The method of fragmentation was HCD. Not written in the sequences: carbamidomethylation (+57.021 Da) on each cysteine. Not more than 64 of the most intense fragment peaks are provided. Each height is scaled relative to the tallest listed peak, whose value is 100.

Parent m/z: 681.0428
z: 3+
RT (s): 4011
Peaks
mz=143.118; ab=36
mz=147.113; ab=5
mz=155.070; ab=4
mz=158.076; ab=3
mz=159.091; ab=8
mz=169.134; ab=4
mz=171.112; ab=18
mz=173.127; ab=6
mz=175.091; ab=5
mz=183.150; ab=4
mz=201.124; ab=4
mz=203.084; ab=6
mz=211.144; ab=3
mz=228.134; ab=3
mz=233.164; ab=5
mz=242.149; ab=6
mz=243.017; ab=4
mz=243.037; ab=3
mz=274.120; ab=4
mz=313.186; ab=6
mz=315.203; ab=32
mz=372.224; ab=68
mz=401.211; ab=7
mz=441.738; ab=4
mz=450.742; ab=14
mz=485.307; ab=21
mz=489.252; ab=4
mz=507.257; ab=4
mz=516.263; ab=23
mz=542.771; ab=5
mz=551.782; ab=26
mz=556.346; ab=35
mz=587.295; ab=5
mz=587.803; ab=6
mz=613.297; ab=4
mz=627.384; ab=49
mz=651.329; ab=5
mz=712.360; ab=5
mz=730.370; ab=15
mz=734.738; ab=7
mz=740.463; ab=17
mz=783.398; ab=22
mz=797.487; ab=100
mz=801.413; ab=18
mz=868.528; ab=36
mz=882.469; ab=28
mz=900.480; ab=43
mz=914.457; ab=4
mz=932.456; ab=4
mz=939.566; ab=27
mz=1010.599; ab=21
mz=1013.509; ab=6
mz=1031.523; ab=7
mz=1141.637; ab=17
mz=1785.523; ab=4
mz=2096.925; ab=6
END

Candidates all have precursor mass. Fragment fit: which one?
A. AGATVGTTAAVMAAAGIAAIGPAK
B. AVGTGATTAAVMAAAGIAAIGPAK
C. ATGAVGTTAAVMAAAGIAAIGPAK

Answer: B (AVGTGATTAAVMAAAGIAAIGPAK).

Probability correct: 99%
Peaks accounted for: y1 147.113; y3 315.203; y4 372.224; y5 485.307; y6 556.346; y7 627.384; y8 740.463; y9 797.487; y10 868.528; y11 939.566; y12 1010.599; y13 1141.637; b2 171.112; b3 228.134; b9 730.370; b10 801.413; b11 900.480; b12 1031.523; y2-NH3 201.124; b9-H2O 712.360; b10-H2O 783.398; b11-H2O 882.469; b12-H2O 1013.509; a2 143.118; int. MA-CO 175.091; int. MA 203.084; int. AAV 242.149; int. MAA 274.120; int. AAGI 313.186